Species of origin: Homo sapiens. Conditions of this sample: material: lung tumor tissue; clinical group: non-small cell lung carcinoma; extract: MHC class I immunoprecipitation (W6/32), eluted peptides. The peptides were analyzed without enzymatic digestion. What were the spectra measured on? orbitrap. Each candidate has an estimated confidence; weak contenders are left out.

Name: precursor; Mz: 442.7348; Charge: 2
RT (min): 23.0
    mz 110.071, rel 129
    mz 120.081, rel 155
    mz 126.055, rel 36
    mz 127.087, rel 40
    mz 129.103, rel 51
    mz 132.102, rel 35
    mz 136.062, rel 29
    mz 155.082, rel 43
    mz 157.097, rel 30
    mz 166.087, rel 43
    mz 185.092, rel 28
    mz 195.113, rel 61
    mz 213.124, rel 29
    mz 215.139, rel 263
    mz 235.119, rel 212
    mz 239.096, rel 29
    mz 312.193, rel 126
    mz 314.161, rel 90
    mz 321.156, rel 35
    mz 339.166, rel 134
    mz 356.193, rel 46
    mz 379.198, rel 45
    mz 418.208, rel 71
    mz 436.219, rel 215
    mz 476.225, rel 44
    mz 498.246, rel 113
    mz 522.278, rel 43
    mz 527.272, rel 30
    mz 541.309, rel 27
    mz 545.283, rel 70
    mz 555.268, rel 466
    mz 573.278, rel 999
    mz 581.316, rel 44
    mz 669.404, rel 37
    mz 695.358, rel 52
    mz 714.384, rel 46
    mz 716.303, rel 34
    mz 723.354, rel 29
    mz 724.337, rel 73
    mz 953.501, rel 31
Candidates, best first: {"HPPPSGPPV": "fairly high, 90%"}
Molecular formula: C41H61N11O11; Intensity explained: 75%; Backbone bonds with an ion: 3 of 8; From protein: SEC23-interacting protein (SEC23IP, Q9Y6Y8); Protein positions: 212-220; Organism: Homo sapiens; Neutral mass: 883.455 Da; Residues the ladder does not order: H1-P2, P3-G6, P8-V9
Fragment assignments:
    mz 110.071, rel 129, label imm(H)
    mz 120.081, rel 155, label ?
    mz 126.055, rel 36, label ?
    mz 127.087, rel 40, label GP-CO internal
    mz 129.103, rel 51, label ?
    mz 132.102, rel 35, label ?
    mz 136.062, rel 29, label ?
    mz 155.082, rel 43, label GP internal
    mz 157.097, rel 30, label PS-CO internal
    mz 166.087, rel 43, label ?
    mz 185.092, rel 28, label PS internal
    mz 195.113, rel 61, label PP internal
    mz 213.124, rel 29, label ?
    mz 215.139, rel 263, label y2
    mz 235.119, rel 212, label b2
    mz 239.096, rel 29, label ?
    mz 312.193, rel 126, label y3
    mz 314.161, rel 90, label b3-H2O
    mz 321.156, rel 35, label ?
    mz 339.166, rel 134, label PPSG internal
    mz 356.193, rel 46, label ?
    mz 379.198, rel 45, label PPPS internal
    mz 418.208, rel 71, label ?
    mz 436.219, rel 215, label PPPSG internal
    mz 476.225, rel 44, label ?
    mz 498.246, rel 113, label b5-H2O
    mz 522.278, rel 43, label ?
    mz 527.272, rel 30, label ?
    mz 541.309, rel 27, label ?
    mz 545.283, rel 70, label a6
    mz 555.268, rel 466, label b6-H2O
    mz 573.278, rel 999, label b6
    mz 581.316, rel 44, label ?
    mz 669.404, rel 37, label ?
    mz 695.358, rel 52, label ?
    mz 714.384, rel 46, label ?
    mz 716.303, rel 34, label ?
    mz 723.354, rel 29, label ?
    mz 724.337, rel 73, label ?
    mz 953.501, rel 31, label ?